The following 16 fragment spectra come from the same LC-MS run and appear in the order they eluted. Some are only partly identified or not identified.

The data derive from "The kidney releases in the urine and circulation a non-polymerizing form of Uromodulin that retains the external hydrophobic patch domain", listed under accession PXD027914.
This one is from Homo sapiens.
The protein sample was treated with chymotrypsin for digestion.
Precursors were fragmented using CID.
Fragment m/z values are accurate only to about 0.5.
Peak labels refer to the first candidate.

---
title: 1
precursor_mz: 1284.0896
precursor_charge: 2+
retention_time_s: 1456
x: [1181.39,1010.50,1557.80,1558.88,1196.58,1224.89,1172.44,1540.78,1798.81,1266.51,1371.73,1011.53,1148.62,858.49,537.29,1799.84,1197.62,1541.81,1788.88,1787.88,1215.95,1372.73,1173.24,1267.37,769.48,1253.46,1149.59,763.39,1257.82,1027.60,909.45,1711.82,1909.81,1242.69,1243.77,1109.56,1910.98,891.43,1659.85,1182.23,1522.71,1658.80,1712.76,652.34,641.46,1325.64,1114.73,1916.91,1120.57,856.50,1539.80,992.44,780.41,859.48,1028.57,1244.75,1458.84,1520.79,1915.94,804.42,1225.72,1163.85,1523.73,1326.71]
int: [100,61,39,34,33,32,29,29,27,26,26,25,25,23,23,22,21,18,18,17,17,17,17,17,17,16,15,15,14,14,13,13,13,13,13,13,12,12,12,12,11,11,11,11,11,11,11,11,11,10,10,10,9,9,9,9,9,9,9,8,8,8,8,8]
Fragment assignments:
mz,ion
1181.39,b22^2
1010.50,y9
1557.80,b15
1558.88,b15 M+1
1196.58,y11
1224.89,b23^2
1540.78,y14 or b15-NH3
1798.81,y17
1371.73,b13
1011.53,y9 M+1
537.29,y5
1799.84,y17 M+1
1197.62,y11 M+1
1788.88,b17 M+1
1787.88,b17
1372.73,b13 M+1
769.48,b7
763.39,y7-NH3
1027.60,b10
909.45,y8
1711.82,y16
1909.81,y18-NH3
1242.69,b12
1109.56,y10
1910.98,y18-NH3 M+1
891.43,y8-H2O
1659.85,b16 M+1
1522.71,y14-H2O
1658.80,b16
1712.76,y16 M+1
652.34,y6
641.46,b6
1325.64,y12
1114.73,b11 or b21-H2O^2
1916.91,b18 M+1
856.50,b8
1539.80,b15-H2O
992.44,y9-H2O
780.41,y7
1028.57,b10 M+1
1458.84,b14
1915.94,b18
1326.71,y12 M+1
Proposed sequence: KVDNALQSGNSQESVTEQDSKDST
Confidence in the match: 99%
Alternatives: none
PTMs: none
Matched intensity: 73%
Residues whose order the peaks leave open: K1-L6, G9-N10, S11-Q12, S20-D22

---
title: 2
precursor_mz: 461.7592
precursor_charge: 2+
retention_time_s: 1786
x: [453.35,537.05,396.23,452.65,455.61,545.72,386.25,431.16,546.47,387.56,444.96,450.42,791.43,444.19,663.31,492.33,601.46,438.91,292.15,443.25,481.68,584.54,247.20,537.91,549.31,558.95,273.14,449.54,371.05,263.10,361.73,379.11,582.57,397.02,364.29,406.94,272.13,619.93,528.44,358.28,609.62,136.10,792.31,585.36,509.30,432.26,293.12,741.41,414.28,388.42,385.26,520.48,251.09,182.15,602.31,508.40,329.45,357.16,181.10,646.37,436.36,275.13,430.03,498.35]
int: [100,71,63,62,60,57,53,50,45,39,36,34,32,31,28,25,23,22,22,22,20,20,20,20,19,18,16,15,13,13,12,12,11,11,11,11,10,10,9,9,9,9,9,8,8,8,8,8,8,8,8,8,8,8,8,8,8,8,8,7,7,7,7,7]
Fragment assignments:
mz,ion
396.23,b7^2
452.65,precursor-H2O^2
431.16,y4
791.43,b7
663.31,b6
492.33,b4
549.31,b5
364.29,b3
792.31,b7 M+1
432.26,y4 M+1
251.09,b2
357.16,y3-NH3
646.37,b6-NH3
275.13,b5^2
Proposed sequence: LHLQGNQL
Confidence in the match: 99%
Alternatives: none
PTMs: none
Matched intensity: 25%
Residues whose order the peaks leave open: L1-H2

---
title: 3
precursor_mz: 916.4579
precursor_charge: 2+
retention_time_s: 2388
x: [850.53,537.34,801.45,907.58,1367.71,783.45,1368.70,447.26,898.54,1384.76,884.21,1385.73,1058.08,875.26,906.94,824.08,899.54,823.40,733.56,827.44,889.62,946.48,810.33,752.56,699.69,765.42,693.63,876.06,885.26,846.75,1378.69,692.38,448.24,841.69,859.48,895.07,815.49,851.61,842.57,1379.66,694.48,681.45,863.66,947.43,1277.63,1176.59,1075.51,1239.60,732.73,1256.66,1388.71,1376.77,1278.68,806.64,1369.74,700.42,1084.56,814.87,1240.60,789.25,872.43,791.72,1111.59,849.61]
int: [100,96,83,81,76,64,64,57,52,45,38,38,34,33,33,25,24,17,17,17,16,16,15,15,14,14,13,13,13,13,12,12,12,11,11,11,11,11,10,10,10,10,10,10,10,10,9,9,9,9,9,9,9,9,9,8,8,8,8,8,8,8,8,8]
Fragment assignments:
mz,ion
850.53,b16^2
537.34,b6-NH3
1367.71,b13-NH3
1368.70,b13-NH3 M+1
447.26,y4
1384.76,b13
1385.73,b13 M+1
906.94,precursor-H2O^2
823.40,y15^2
946.48,y8
1378.69,y12
448.24,y4 M+1
859.48,y7
1379.66,y12 M+1
947.43,y8 M+1
1277.63,y11
1176.59,y10
1075.51,y9
1239.60,b12-NH3
1256.66,b12
1278.68,y11 M+1
1240.60,b12-NH3 M+1
1111.59,b11-NH3
Proposed sequence: QGPGLTTTESRQQPM[+15.9949]AL as its M+1 isotope
Confidence in the match: 98%
Alternatives: none
PTMs: oxidation on M15
Matched intensity: 46%
Residues whose order the peaks leave open: Q1-G2, P3-L5, R11-Q12, P14-A16

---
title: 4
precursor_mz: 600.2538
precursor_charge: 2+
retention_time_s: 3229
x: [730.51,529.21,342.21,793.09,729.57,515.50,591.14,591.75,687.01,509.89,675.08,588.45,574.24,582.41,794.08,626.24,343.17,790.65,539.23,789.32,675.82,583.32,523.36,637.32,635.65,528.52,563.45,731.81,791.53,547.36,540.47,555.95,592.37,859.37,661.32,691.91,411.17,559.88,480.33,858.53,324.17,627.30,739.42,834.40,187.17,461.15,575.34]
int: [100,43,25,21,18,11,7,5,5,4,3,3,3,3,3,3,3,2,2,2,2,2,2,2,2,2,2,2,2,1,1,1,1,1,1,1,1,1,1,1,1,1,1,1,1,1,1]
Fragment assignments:
mz,ion
591.14,precursor-H2O^2
574.24,b6
626.24,y7
539.23,y6
789.32,b9
627.30,y7 M+1
575.34,b6 M+1
Proposed sequence: GC[+57.0215]GGELSGATGSF
Confidence in the match: 85%
Alternatives: other (confidence 15%)
PTMs: carbamidomethylation on C2
Matched intensity: 6%
Residues whose order the peaks leave open: G1-L6, G8-A9, T10-F13

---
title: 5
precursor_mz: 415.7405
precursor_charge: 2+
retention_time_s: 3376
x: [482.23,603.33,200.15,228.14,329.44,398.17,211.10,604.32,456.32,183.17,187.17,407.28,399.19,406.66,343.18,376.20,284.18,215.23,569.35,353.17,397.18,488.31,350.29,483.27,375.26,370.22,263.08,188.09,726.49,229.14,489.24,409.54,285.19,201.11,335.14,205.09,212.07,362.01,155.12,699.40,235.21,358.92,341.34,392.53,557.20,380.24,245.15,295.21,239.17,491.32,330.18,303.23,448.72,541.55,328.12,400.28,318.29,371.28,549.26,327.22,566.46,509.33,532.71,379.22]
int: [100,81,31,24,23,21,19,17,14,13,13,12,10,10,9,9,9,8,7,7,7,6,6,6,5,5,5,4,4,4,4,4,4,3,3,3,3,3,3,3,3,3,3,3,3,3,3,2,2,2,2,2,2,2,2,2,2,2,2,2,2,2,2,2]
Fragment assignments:
mz,ion
603.33,y5
200.15,a2
228.14,b2
211.10,b2-NH3
604.32,y5 M+1
456.32,b4
406.66,precursor-H2O^2
343.18,b3
488.31,y4
375.26,y3
Proposed sequence: NIDLSRL
Confidence in the match: 65%
Alternatives: INDILSR (confidence 25%); VQDLRSI (confidence 5%)
More than one peptide fits the precursor and some of the fragments.

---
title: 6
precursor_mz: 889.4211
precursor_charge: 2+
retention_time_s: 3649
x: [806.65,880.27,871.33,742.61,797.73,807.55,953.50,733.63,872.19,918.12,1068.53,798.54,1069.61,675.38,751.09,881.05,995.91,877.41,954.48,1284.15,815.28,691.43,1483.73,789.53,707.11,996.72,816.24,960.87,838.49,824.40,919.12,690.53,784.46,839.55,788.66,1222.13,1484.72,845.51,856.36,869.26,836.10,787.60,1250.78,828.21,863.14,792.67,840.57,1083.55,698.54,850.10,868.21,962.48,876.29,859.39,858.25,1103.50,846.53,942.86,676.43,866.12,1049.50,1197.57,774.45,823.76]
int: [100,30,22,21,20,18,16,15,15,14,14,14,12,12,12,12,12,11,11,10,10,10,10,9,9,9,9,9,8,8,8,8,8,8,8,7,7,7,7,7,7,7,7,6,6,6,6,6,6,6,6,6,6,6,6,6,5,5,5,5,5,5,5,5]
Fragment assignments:
mz,ion
806.65,b14^2
880.27,precursor-H2O^2
742.61,b13^2
953.50,b8
1068.53,b9
954.48,b8 M+1
691.43,b6
1483.73,b13
838.49,b7
824.40,y7
1484.72,b13 M+1
1197.57,b10
Proposed sequence: LGRHNLFDDENTAQF as its M+1 isotope
Confidence in the match: 99%
Alternatives: none
PTMs: none
Matched intensity: 35%
Residues whose order the peaks leave open: L1-L6, N11-A13

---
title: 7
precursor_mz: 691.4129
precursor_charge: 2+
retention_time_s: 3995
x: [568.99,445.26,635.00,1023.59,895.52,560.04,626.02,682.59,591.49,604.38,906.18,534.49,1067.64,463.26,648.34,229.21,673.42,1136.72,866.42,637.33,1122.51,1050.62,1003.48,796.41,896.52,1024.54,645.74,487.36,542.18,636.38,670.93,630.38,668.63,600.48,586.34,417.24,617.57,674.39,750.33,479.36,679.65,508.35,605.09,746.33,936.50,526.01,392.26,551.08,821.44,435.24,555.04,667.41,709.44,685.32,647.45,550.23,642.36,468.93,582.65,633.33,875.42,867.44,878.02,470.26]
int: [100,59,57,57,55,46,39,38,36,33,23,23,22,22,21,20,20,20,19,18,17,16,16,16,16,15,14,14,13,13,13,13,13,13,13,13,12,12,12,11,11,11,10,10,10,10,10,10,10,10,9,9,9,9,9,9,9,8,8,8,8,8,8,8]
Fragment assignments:
mz,ion
568.99,b10^2
1023.59,b9
895.52,b8
626.02,b11^2
682.59,precursor-H2O^2
591.49,y10^2
534.49,y9^2
1067.64,y9
1136.72,b10
1050.62,y9-NH3
796.41,b7
896.52,b8 M+1
1024.54,b9 M+1
487.36,y4
586.34,y5
667.41,b6
470.26,y4-NH3
Proposed sequence: SLNPVREVKINL
Confidence in the match: 99%
Alternatives: none
PTMs: none
Matched intensity: 41%
Residues whose order the peaks leave open: S1-L2, P4-R6

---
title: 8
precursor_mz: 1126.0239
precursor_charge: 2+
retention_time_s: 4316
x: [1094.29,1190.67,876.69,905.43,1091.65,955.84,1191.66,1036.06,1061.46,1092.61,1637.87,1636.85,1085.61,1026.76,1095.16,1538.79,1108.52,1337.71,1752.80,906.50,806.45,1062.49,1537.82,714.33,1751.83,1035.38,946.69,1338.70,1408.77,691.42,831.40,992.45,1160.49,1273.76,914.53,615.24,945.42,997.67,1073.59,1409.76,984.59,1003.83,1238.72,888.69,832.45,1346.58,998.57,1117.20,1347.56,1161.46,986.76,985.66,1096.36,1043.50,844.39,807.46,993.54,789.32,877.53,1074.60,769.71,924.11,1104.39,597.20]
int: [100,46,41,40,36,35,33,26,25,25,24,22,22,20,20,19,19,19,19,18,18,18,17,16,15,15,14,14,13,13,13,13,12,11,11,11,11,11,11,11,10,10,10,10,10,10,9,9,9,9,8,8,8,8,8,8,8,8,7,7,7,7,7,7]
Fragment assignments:
mz,ion
1190.67,b12
876.69,b17^2
905.43,b9
1091.65,b11
955.84,b19^2
1191.66,b12 M+1
1061.46,y9
1092.61,b11 M+1
1637.87,b16 M+1
1636.85,b16
1538.79,b15 M+1
1337.71,b13
1752.80,b17 M+1
906.50,b9 M+1
806.45,b8
1062.49,y9 M+1
1537.82,b15
714.33,y6
1751.83,b17
1338.70,b13 M+1
1408.77,b14
691.42,b7
992.45,b10
1160.49,y10
914.53,y8
615.24,y5
1073.59,b11-H2O
1409.76,b14 M+1
1346.58,y12
1117.20,precursor-H2O^2
1347.56,y12 M+1
1161.46,y10 M+1
1043.50,y9-H2O
807.46,b8 M+1
993.54,b10 M+1
789.32,b8-NH3
769.71,b15^2
597.20,y5-H2O
Proposed sequence: AGKPTHVN[+0.9840]VSVVM[+15.9949]AEVDGTC[+57.0215]Y
Confidence in the match: 55%
Alternatives: other (confidence 45%)

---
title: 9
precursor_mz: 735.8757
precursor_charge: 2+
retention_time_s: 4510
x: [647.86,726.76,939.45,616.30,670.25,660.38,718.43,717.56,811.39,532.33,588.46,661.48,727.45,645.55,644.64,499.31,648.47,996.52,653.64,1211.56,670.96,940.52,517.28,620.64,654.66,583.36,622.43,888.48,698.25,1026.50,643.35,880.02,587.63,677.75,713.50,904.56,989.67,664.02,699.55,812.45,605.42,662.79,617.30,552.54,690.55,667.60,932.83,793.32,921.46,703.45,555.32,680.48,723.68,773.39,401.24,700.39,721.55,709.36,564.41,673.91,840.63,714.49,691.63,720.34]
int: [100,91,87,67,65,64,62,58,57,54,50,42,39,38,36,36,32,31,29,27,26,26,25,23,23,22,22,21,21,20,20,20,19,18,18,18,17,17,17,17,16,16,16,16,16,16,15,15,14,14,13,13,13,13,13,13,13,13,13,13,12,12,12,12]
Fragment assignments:
mz,ion
726.76,precursor-H2O^2
939.45,b9
660.38,y6
811.39,b8
532.33,y5
1211.56,b12
940.52,b9 M+1
583.36,b6
888.48,y8
698.25,b7
1026.50,b10
812.45,b8 M+1
793.32,b8-H2O
921.46,b9-H2O
555.32,a6
773.39,y7
Proposed sequence: VLPN[+0.9840]GTDLQSGQQL
Confidence in the match: 90%
Alternatives: none
PTMs: deamidation on N4
Matched intensity: 31%
Residues whose order the peaks leave open: V1-T6, G11-Q12, Q13-L14

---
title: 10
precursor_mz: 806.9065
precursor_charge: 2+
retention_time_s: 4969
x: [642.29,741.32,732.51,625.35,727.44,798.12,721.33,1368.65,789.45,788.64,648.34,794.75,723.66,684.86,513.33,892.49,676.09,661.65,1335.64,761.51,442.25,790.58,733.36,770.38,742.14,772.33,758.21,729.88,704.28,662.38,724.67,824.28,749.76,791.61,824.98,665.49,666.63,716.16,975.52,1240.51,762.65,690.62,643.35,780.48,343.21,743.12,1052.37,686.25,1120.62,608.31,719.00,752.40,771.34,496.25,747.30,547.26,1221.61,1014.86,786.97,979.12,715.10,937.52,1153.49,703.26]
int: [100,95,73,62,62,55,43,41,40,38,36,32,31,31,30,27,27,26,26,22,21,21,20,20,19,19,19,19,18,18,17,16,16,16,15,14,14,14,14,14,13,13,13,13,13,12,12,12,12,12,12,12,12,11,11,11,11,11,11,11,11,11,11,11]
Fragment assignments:
mz,ion
798.12,precursor-H2O^2
721.33,b6
1368.65,b12
684.86,b12^2
892.49,y8
1335.64,y12
442.25,y4-H2O
704.28,b6-NH3
1240.51,b11
690.62,y6
1052.37,b9
1120.62,y10
608.31,b5
1221.61,y11
1153.49,b10
703.26,b6-H2O
Proposed sequence: NYNTN[+0.9840]ITTETSKIL
Confidence in the match: 95%
Alternatives: none
PTMs: deamidation on N5
Matched intensity: 23%
Residues whose order the peaks leave open: N1-Y2

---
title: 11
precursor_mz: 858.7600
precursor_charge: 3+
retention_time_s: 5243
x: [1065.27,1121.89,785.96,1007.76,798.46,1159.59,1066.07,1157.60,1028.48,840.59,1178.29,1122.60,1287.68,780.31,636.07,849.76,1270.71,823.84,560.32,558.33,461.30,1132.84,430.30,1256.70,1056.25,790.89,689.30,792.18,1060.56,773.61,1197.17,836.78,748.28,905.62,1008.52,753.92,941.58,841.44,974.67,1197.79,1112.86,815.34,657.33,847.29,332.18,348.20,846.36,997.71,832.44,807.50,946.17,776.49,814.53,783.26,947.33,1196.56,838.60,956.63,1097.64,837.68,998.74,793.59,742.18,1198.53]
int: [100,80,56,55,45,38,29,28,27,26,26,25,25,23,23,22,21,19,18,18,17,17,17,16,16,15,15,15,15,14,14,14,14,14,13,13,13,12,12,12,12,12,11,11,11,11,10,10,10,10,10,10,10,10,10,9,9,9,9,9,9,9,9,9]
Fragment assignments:
mz,ion
1065.27,y19^2
1121.89,y20^2
785.96,y21^3
1007.76,y18^2
798.46,b22^3
1028.48,b9
1178.29,y21^2
780.31,y7
560.32,b5
1132.84,b21^2
773.61,y14^2
748.28,y20^3
905.62,y16^2
332.18,b3
997.71,b18^2
1196.56,b22^2
Proposed sequence: SMIIDGM[+15.9949]TYPGIIKEKAEAQAQY as its M+1 isotope
Confidence in the match: 90%
Alternatives: none
PTMs: oxidation on M7
Matched intensity: 42%
Residues whose order the peaks leave open: S1-M2, G6-M7, T8-Y9, P10-K16, A17-E18, A19-A21

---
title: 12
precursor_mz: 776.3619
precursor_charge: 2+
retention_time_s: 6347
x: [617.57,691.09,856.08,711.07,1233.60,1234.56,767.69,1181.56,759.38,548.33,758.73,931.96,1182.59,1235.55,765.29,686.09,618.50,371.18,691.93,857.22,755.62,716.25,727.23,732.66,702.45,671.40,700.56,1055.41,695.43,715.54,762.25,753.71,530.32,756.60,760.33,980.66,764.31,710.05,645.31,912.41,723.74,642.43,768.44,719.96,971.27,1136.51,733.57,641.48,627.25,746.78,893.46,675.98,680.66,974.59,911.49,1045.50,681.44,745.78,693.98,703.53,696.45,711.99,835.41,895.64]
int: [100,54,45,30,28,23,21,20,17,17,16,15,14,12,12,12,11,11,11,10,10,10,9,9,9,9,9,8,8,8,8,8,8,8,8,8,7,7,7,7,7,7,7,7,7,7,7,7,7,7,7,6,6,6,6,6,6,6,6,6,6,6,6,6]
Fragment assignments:
mz,ion
617.57,y11^2
691.09,y12^2
711.07,b13^2
1233.60,y11
1234.56,y11 M+1
767.69,precursor-H2O^2
1136.51,y10
835.41,y7
Proposed sequence: GNFPGPFEEEMKGI
Confidence in the match: 80%
Alternatives: other (confidence 20%)

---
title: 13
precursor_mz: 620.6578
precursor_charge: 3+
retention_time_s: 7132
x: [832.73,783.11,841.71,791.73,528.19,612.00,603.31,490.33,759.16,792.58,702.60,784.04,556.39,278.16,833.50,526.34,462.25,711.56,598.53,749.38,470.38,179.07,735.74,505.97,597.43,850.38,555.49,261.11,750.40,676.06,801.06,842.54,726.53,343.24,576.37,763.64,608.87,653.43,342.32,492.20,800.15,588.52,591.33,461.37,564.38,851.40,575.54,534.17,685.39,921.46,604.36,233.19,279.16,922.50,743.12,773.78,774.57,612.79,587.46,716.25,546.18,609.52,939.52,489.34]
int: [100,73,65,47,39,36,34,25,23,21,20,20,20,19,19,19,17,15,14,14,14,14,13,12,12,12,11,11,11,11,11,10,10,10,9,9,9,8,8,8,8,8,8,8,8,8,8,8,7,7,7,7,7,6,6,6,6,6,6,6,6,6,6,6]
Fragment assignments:
mz,ion
832.73,b17-H2O^2
783.11,b16-H2O^2
841.71,b17^2
791.73,b16^2
556.39,b11^2
278.16,y2
526.34,b5
749.38,y7
470.38,b9^2
179.07,y1
735.74,b15^2
505.97,b10^2
597.43,b6
850.38,y8
261.11,b2
676.06,b14-H2O^2
726.53,b15-H2O^2
492.20,y4
591.33,y5
851.40,y8 M+1
233.19,a2
939.52,b9
Proposed sequence: IFPPAADQVATGTVTIVC[+57.0215]
Confidence in the match: 99%
Alternatives: none
PTMs: carbamidomethylation on C18
Matched intensity: 49%
Residues whose order the peaks leave open: I1-F2, P3-A5, D7-V9, G12-T13

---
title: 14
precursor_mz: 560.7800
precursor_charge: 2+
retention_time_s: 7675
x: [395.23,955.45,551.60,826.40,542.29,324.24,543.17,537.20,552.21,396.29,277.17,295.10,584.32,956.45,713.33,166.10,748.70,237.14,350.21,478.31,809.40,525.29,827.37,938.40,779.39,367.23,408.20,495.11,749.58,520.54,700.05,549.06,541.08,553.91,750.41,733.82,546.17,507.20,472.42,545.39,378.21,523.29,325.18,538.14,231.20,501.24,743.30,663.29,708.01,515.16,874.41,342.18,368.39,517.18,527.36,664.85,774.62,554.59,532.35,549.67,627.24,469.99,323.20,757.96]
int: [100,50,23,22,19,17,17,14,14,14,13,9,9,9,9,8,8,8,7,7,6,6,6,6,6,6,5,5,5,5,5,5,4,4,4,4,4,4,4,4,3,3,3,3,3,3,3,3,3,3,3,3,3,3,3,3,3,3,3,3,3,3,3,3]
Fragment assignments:
mz,ion
955.45,b8
551.60,precursor-H2O^2
826.40,b7
324.24,b3-H2O
537.20,y4
277.17,y2-H2O
295.10,y2
584.32,b5
956.45,b8 M+1
713.33,b6
166.10,y1
809.40,b7-NH3
827.37,b7 M+1
938.40,b8-NH3
779.39,y6
408.20,y3
538.14,y4 M+1
874.41,y7-H2O
342.18,b3
Proposed sequence: DLLNQEIEF
Confidence in the match: 99%
Alternatives: none
PTMs: none
Matched intensity: 41%
Residues whose order the peaks leave open: D1-L3, N4-Q5

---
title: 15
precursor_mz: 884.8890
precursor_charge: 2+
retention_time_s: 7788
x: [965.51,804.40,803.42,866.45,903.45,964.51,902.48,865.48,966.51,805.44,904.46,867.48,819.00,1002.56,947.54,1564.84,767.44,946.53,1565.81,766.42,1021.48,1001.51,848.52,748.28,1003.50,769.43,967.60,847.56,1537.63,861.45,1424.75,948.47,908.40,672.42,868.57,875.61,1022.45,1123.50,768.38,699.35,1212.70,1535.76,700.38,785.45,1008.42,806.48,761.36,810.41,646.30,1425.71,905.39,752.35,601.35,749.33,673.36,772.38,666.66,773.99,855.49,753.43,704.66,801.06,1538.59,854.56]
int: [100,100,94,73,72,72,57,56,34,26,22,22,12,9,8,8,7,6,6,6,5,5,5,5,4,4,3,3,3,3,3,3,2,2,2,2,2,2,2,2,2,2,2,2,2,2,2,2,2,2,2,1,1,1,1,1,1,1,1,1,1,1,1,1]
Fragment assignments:
mz,ion
1021.48,b10
748.28,y7
1537.63,b15
861.45,y8
908.40,b9
1022.45,b10 M+1
749.33,y7 M+1
1538.59,b15 M+1
Proposed sequence: ASAVDAMDFINDATDVN
Confidence in the match: 90%
Alternatives: none
PTMs: none
Matched intensity: 3%
Residues whose order the peaks leave open: A1-F9, N11-D15, V16-N17

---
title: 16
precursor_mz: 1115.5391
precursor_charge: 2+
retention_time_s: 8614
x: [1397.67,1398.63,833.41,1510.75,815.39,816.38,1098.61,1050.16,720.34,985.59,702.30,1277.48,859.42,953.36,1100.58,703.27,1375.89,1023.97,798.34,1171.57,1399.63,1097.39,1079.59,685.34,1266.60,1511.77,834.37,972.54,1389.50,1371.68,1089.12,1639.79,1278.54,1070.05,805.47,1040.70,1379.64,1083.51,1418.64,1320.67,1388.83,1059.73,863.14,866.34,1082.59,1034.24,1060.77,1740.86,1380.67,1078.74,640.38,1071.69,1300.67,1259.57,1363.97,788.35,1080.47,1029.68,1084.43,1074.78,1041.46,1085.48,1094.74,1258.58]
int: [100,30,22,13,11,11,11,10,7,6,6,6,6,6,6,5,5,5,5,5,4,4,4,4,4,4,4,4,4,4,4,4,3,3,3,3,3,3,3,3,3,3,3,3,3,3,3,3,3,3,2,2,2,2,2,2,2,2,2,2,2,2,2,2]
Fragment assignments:
mz,ion
1397.67,y12
1398.63,y12 M+1
833.41,b7
1510.75,y13
815.39,b7-H2O
720.34,b6
702.30,b6-H2O
859.42,y7
1100.58,y9
1171.57,y10
1511.77,y13 M+1
834.37,b7 M+1
972.54,y8
1371.68,b12
1639.79,y14
805.47,a7
1379.64,y12-H2O
1083.51,y9-NH3
1082.59,y9-H2O
1740.86,y15
1300.67,y11
1084.43,y9-NH3 M+1
1258.58,b11
Proposed sequence: NFN[+0.9840]LTEIPEAQIHEGFQEL
Confidence in the match: 50%
Alternatives: N[+0.9840]FNLTEIPEAQIHEGFQEL (confidence 45%)
Positional isomers that this scan does not fully resolve.